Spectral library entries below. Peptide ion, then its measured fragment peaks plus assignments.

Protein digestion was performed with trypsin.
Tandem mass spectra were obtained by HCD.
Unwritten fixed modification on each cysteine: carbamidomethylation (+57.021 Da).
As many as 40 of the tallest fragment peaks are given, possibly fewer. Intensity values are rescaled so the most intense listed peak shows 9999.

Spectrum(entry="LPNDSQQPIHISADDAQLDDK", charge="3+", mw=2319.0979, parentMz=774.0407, mz_values=[771.367,1077.469,736.345,1249.536,765.349,987.441,1348.604,1055.487,1134.510,886.394,397.172,1190.552,200.103,759.331,348.188,299.171,769.378,565.783,262.140,511.251,172.108,998.466,940.953,664.310,509.241,1327.611,396.188,783.363,282.145,183.149,689.347,1104.014,990.440,182.092,730.673,670.279,327.130,993.499,1537.747,824.897], intensity_values=[9999,4973,4919,4834,4790,4074,3115,3015,2859,2751,2597,2553,2274,2123,1998,1835,1676,1656,1593,1568,1527,1387,1351,1323,1319,1304,1267,1197,1187,1182,1103,1073,1058,969,937,911,883,865,854,831], label=["","y10","y20+++","","b7-H2O","","","y19++","","","","y11","int AQ","","","","y14++","b10++","y2","","int AQ-CO","y18++","y17++","y12++","","y12","","b7","","a2","y6","y20++","y9","","","int PNDSQQ","int PND","b9","y14","y15-NH3++"])
Certainty: 99%

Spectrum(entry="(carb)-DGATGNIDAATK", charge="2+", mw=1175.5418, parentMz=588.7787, mz_values=[178.319,890.456,216.061,789.409,530.780,947.492,287.098,505.261,147.113,288.174,216.098,806.344,732.388,175.119,618.345,173.055,390.234,730.362,570.324,558.269,241.093,500.755,159.040,129.102,269.088,319.197,920.388,900.493,230.113,414.234,159.076,187.071,620.311,148.510,248.160,148.505,276.166,472.245,343.197,119.081], intensity_values=[9999,5267,4835,4686,2481,2308,2205,2104,2083,1920,1905,1613,1590,1496,1403,1284,1279,1208,1048,997,976,927,918,896,882,853,825,822,807,759,750,734,719,680,665,653,648,643,613,612], label=["","y9","b2","y8","","","b3","y5","y1","","","","y7","","y6","","y4","","","","","y11-H2O++","b1","y1-H2O","b3-H2O","y3","","","int GAT","","int TG","int DA","","","y2","","","y10-H2O++","",""])
Certainty: 85%

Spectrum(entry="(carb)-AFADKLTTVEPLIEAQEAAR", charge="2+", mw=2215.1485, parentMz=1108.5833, mz_values=[1527.798,1097.593,1226.636,1426.751,1640.882,1325.703,178.319,1087.077,1100.070,689.361,262.118,884.993,334.139,774.374,646.355,645.331,333.155,244.129,671.350,1136.038,1051.559,448.182,676.366,790.409,876.484,405.177,887.457,672.334,1884.002,1099.577,942.506,462.234,175.119,1078.068,958.517,1091.063,858.469,576.276,575.317,747.403], intensity_values=[9999,9345,8163,5786,4826,4502,4462,2863,2798,2151,1698,1346,1227,1111,1089,1088,1036,951,921,826,803,800,788,782,751,709,654,653,627,622,602,558,552,543,541,533,512,501,494,479], label=["y14","y10","y11","y13","y15","y12","","","prec-NH3++","b6","b2","y16++","int FAD","y7","","y6","b3","int DK","b6-H2O","","y19++","b4","","b7","y16-NH3++","","y8","b6-NH3","y17","prec-H2O++","y17++","int FADK","y1","","","","","b5","",""])
Certainty: 85%

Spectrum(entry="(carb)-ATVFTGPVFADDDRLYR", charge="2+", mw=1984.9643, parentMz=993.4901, mz_values=[971.985,984.976,607.367,178.319,315.166,722.394,297.155,837.419,175.119,1406.669,712.351,216.098,462.235,762.876,963.474,683.841,1507.714,1153.526,836.409,971.476,1349.649,962.976,451.266,984.485,1654.788,936.467,885.943,198.087,602.294,819.408,1524.737,704.384,1006.456,1812.853,976.474,254.149,1423.695,1170.546,1366.671,952.443], intensity_values=[9999,8704,2469,2387,2353,1990,1753,1726,1480,1431,1200,1041,1031,946,911,866,866,853,838,799,706,701,695,649,600,530,523,517,484,468,450,440,429,420,389,378,376,365,353,349], label=["","prec-NH3++","y4","","b3","y5","b3-H2O","y6","y1","y12-NH3","y12++","b2","b4","y13++","","y11++","y13-NH3","y9-NH3","y14++","","y11-NH3","","y3","prec-H2O++","y14-NH3","y16++","y15++","b2-H2O","b6-H2O","y6-H2O","y13","y5-H2O","y8-NH3","","","int GPV","y12","y9","y11","y7"])
Certainty: 85%